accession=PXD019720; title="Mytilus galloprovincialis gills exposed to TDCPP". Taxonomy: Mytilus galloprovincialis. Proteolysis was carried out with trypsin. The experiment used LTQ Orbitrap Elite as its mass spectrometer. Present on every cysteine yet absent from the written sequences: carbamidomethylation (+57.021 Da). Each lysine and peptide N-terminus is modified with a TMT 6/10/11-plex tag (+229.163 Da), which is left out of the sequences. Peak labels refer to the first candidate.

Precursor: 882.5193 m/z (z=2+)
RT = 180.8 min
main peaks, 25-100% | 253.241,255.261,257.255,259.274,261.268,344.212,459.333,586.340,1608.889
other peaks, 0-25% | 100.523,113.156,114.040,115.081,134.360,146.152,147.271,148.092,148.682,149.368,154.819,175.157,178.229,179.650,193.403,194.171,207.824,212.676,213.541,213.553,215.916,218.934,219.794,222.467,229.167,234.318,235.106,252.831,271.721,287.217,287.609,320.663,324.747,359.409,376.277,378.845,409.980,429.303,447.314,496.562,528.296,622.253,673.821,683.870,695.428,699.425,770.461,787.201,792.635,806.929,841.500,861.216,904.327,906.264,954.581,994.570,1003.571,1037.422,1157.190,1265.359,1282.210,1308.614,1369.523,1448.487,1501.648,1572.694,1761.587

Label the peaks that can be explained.
y1 +K at 376.277 | y2 +A at 447.314 | y4 +TF at 695.428 | y7 +ALD at 994.570 | b1 +N at 344.212 | b3 +LE at 586.340 | b4 +L at 699.425 | b5 +A at 770.461 | b6 +A at 841.500 | b7 +L at 954.581 | a2 at 429.303

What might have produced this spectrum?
{"NLELAALDTFAK": "99%"}

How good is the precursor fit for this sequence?
From the calculated m/z, 882.5190, an error of +0.3 ppm follows.

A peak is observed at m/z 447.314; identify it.
What appears at m/z 447.314 is y2, namely the last 2 residues (AK), charge 1+.

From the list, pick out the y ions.
y1, y2, y4 and y7.